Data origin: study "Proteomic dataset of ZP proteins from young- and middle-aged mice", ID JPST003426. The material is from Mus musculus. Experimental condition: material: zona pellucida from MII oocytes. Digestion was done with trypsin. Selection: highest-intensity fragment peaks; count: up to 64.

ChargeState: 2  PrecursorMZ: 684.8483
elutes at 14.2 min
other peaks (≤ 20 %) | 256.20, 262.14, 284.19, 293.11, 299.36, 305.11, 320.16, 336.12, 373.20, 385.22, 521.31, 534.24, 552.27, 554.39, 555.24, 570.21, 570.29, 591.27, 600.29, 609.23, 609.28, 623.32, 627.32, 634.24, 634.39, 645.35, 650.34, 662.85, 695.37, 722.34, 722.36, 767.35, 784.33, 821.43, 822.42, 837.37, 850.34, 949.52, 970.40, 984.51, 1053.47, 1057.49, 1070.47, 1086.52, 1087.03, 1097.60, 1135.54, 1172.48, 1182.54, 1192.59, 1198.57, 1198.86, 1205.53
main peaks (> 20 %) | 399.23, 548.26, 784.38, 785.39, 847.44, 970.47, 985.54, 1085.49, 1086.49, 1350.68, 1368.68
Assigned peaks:
262.14  y2
284.19  b2
399.23  b3
534.24  y9-H2O 2+
548.26  y5
722.36  b5
767.35  y7-NH3
784.38  y7
821.43  b6
970.47  y8
1085.49  y9
1198.57  y10
1368.68  parent
Assignment: [+57.0215]-ILDWHVANTDK, fairly high, 85%; anything else, very low, 15%
Modifications: carbamidomethylation on the N-terminus; Error: -1.0 ppm; Matched intensity: 33%; Cleavages seen: 7 of 10; Protein: Transaldolase (Taldo1, Q93092); Position in protein: 193-203; Species: Mus musculus; Neutral mass: 1367.682 Da